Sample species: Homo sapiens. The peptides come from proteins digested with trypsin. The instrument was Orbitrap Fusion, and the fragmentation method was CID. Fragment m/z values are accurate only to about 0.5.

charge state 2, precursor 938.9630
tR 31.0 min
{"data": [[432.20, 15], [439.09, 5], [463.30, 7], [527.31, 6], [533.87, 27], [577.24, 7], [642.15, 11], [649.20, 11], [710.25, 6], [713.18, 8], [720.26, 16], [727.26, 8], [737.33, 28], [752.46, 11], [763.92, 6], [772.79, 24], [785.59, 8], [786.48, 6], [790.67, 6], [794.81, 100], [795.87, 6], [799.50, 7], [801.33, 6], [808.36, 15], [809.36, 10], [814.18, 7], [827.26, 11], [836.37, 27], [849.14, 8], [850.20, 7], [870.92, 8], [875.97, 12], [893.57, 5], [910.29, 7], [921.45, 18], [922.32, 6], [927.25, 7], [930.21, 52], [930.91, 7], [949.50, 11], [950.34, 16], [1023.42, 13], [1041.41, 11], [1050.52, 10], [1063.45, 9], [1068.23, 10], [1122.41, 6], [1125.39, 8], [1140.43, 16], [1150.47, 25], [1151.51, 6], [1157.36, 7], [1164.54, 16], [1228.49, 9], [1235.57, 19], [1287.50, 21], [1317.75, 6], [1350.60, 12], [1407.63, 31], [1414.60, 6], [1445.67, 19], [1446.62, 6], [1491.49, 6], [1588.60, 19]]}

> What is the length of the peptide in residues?
15 residues long.

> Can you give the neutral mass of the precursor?
1875.911 Da [(m/z − 1.00728) × 2].

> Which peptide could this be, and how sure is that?
FNAHGDANTIVC(+57.02)NSK(+229.16)
Estimated confidence: 0.99

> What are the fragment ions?
463.30 → y2
577.24 → y3
737.33 → y4
836.37 → y5
949.50 → y6
1050.52 → y7
1164.54 → y8
1235.57 → y9
1350.60 → y10
1407.63 → y11
772.79 → y12^2+
808.36 → y13^2+
527.31 → b5
642.15 → b6
713.18 → b7
827.26 → b8
1041.41 → b10
1140.43 → b11
1414.60 → b13
720.26 → y4-NH3
763.92 → y12-H2O^2+
910.29 → b9-H2O
1023.42 → b10-H2O
1122.41 → b11-H2O
930.21 → precursor-H2O^2+